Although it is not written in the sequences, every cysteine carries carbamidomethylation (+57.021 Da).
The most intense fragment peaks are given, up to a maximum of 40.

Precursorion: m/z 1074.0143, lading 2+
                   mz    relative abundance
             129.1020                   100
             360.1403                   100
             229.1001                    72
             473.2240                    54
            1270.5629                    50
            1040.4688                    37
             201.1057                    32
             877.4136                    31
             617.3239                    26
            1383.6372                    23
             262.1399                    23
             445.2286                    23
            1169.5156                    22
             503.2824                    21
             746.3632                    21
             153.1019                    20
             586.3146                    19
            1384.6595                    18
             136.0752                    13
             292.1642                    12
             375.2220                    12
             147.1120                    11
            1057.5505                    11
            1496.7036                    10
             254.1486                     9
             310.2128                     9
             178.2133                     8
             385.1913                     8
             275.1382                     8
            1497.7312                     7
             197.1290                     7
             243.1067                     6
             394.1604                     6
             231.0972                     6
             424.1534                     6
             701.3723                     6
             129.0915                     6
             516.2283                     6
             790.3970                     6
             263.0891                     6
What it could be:
1) YKPMMIITEYMENGALDK (confident, 99%)
Mods: none; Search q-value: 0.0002; Measured neutral mass: 2146.014 Da; Order not shown by the fragments: Y1-K2, P3-M5, G14-A15
Annotation:
147.1120,y1
262.1399,y2
375.2220,y3
503.2824,y5
617.3239,y6
746.3632,y7
877.4136,y8
1040.4688,y9
1169.5156,y10
1270.5629,y11
1383.6372,y12
1496.7036,y13
292.1642,b2
129.1020,y1-H2O
275.1382,b2-NH3
1384.6595,b11-NH3
243.1067,NGA internal
360.1403,PMM internal
394.1604,TEY internal
424.1534,EYM internal
473.2240,PMMI internal
136.0752,Imm-Y

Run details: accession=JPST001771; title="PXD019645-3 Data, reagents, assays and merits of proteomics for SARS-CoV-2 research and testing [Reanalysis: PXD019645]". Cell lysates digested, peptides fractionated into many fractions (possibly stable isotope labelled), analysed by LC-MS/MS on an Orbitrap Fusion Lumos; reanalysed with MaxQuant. Sample conditions: material: cells. Digestion was done with trypsin. Tandem mass spectra were obtained on Orbitrap Fusion Lumos.